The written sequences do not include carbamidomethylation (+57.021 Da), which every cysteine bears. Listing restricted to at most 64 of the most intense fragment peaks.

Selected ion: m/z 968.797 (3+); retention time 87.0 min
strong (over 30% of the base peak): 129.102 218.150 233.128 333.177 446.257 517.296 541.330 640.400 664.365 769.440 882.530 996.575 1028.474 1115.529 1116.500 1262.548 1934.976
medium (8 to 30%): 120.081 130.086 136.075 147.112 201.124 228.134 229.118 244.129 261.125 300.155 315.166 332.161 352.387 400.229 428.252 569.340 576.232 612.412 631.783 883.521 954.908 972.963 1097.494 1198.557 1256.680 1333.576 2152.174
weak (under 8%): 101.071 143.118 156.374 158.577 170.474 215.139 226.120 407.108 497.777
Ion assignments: y1 = 147.112 | y2 = 218.150 | y3 = 333.177 | y4 = 446.257 | y5 = 517.296 | y6 = 664.365 | y9 = 1028.474 | y10 = 1115.529 | y11 = 1262.548 | y11^2 = 631.783 | y12 = 1333.576 | y17^2 = 954.908 | b2 = 244.129 | b3 = 315.166 | b4 = 428.252 | b5 = 541.330 | b6 = 640.400 | b7 = 769.440 | b8 = 882.530 | b9 = 996.575 | b11 = 1256.680 | y1-18 = 129.102 | y1-17 = 130.086 | y2-17 = 201.124 | y3-17^2 = 158.577 | y10-18 = 1097.494 | y11-64 = 1198.557 | b2-18 = 226.120 | internal-IN = 228.134 | internal-VE = 229.118 | internal-PY-28 = 233.128 | internal-PY = 261.125 | internal-DAL = 300.155 | internal-PYA = 332.161 | internal-PYAED = 576.232 | immonium F = 120.081 | immonium Y = 136.075
ID: KDALLVEINPYAEDAM[Oxidation]SGCFFALDAK (0.99)
Mods: oxidation on M16; Monoisotopic mass: 2903.3721 Da; Explained intensity: 83%; Bond coverage: 19 of 25; Species: Drosophila melanogaster; Order taken from the database: K1-D2, P10-Y11, A12-D14, G18-F20

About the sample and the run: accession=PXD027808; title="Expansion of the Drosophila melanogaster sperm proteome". Source organism: Drosophila melanogaster. Recorded for this sample: strain: w1118; material: sperm from seminal vesicles; time: 7 days old; medium: cornmeal medium. Digest: trypsin. Analysis was carried out on Q Exactive.